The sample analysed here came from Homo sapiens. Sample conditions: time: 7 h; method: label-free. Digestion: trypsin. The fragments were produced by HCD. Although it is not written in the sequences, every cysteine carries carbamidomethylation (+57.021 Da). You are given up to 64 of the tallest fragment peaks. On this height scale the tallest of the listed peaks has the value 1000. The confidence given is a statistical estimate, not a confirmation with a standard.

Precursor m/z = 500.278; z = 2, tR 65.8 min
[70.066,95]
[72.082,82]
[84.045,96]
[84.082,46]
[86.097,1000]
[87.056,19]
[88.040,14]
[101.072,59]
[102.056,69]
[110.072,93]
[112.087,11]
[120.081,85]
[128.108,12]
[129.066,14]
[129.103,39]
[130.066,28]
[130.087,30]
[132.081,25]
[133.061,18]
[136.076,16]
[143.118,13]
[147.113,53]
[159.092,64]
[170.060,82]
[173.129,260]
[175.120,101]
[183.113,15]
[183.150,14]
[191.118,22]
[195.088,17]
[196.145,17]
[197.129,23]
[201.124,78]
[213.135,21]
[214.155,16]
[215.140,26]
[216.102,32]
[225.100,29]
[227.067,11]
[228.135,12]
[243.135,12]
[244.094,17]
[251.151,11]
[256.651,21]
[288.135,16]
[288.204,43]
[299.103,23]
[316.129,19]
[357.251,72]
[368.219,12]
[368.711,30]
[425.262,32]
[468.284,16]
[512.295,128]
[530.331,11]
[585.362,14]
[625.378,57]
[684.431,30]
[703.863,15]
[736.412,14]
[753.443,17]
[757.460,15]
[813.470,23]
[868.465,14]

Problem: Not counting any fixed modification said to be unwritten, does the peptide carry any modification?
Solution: No reportable modification.

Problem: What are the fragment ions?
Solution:
m/z 147.113: y1
m/z 357.251: y3
m/z 585.362: y5
m/z 684.431: y6
m/z 813.470: y7
m/z 316.129: b2
m/z 129.103: y1-H2O
m/z 130.087: y1-NH3
m/z 468.284: y4-H2O
m/z 288.135: a2
m/z 70.066: Imm-P
m/z 72.082: Imm-V
m/z 84.045: Imm-E-H2O
m/z 84.082: Imm-K-NH3
m/z 86.097: Imm-L/I
m/z 102.056: Imm-E
m/z 159.092: Imm-W

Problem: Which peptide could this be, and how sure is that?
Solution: WEVVEPLK
Confidence: secure, 99%
Runners-up: none
Probably co-isolated: ISIEM[+15.9949]HGTLEDQLSHLR, charge 4, m/z 499.50; its peaks: y1 175.120, b2 201.124, y2 288.204, y3 425.262, y4 512.295, y5 625.378, y6 753.443, y7 868.465